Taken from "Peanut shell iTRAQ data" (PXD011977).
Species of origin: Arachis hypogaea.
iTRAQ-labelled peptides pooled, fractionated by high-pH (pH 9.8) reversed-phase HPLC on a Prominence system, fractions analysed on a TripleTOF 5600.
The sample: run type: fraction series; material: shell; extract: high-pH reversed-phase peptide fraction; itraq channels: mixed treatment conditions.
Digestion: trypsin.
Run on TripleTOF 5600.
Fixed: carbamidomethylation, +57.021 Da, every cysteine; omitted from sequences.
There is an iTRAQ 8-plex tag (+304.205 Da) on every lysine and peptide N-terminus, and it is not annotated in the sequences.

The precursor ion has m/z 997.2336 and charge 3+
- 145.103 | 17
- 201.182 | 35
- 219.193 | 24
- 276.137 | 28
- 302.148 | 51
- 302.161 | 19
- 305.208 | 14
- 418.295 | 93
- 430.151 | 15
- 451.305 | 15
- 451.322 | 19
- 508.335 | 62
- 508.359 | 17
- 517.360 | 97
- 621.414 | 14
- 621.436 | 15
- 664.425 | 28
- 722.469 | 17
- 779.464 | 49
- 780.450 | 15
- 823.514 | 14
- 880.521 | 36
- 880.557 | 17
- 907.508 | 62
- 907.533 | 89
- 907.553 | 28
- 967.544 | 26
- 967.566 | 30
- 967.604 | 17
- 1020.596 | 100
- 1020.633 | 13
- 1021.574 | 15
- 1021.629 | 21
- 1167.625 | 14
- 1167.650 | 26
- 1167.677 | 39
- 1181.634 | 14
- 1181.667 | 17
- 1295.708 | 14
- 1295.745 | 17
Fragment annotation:
418.295 b1
430.151 internal-QEGD
451.322 y1
508.335 y2
517.360 b2
621.414 y3
664.425 b3
722.469 y4
779.464 b4
823.514 y5
880.557 y6
907.508 b5
967.566 y7
1020.596 b6
1167.677 b7
1181.667 y9
1295.745 b8
Sequence: LVFDQIFQEGDLVDVSGTTIGK
Confidence: 99%
Modified residues: only the fixed ones; Elemental formula: C121[13C]14H217N31[15N]2O42; Mass error: +17.4 ppm; Bond coverage: 16 of 21; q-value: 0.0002; Precursor neutral mass: 2988.679 Da; Residues whose order the peaks leave open: E9-V13, D14-V15